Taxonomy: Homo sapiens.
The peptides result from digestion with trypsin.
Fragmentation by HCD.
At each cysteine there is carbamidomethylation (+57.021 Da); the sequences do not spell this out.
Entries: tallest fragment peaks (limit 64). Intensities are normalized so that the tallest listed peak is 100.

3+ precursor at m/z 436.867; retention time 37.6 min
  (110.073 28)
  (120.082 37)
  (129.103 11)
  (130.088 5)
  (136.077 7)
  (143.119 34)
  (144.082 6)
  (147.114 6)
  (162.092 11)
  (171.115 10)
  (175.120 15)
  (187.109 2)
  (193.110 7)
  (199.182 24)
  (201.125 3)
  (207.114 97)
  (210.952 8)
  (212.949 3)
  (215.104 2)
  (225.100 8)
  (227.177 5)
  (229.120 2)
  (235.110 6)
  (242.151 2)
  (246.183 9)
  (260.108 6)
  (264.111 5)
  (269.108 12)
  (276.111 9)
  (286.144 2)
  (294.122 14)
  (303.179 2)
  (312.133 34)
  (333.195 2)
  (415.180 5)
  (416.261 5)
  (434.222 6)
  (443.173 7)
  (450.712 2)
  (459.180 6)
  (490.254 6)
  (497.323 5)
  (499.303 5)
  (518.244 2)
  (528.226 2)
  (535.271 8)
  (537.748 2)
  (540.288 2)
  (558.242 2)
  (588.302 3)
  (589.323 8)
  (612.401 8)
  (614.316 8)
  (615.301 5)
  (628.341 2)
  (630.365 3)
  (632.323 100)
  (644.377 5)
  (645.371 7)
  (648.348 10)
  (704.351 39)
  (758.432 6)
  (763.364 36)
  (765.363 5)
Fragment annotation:
175.120 → y1 +R
303.179 → y2 +Q
434.222 → y3 +M
535.271 → y4 +T
632.323 → y5 +P
763.364 → y6 +M
450.712 → y7++ +H
537.748 → y9++ +SS
235.110 → b2 +SF
518.244 → y4-NH3
614.316 → y5-H2O
615.301 → y5-NH3
528.226 → b5-H2O
207.114 → a2
225.100 → internal SH
260.108 → internal MQ
269.108 → internal HM
294.122 → internal SSH-H2O
312.133 → internal SSH
443.173 → internal SSHM
110.073 → immonium H
120.082 → immonium F
Proposed peptide: SFSSHMPTMQR
Chance of being right: 99%
Modifications: none
Formula: C54H85N17O17S2
Bonds covered: 8 of 10
Protein match: Protein PRR14L (PRR14L, Q5THK1)
Residues: 1840-1850
Organism: Homo sapiens
Measured neutral mass: 1307.579 Da